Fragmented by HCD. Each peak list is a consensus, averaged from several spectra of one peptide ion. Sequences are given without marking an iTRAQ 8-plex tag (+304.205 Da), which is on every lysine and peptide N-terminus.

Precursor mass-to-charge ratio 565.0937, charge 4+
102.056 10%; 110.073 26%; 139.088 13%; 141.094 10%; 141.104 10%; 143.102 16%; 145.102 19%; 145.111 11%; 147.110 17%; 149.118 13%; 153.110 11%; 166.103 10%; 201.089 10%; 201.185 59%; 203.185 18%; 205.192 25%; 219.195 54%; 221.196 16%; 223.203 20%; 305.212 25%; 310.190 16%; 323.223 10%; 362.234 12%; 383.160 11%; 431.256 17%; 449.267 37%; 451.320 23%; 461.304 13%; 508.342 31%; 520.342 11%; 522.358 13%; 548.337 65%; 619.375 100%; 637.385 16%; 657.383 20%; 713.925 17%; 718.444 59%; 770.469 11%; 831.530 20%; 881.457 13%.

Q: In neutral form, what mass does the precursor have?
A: 2256.346 Da, where the mass equals 4 times (m/z − 1.00728).

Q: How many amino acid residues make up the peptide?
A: 13 residues long.

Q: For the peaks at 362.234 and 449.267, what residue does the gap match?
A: The spacing comes out at 87.033. That corresponds to serine (S), residue mass 87.032.

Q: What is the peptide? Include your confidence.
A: GSVAVLIKDEEGK [confident]

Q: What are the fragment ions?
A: 102.056 -> immonium E, 305.212 -> intact tag, 310.190 -> y3-H2O++, 362.234 -> b1, 431.256 -> b2-H2O, 449.267 -> b2, 451.320 -> y1, 508.342 -> y2, 520.342 -> a3, 548.337 -> b3, 619.375 -> b4, 637.385 -> y3, 657.383 -> y6++, 713.925 -> y7++, 718.444 -> b5, 770.469 -> y8++, 831.530 -> b6, 881.457 -> y5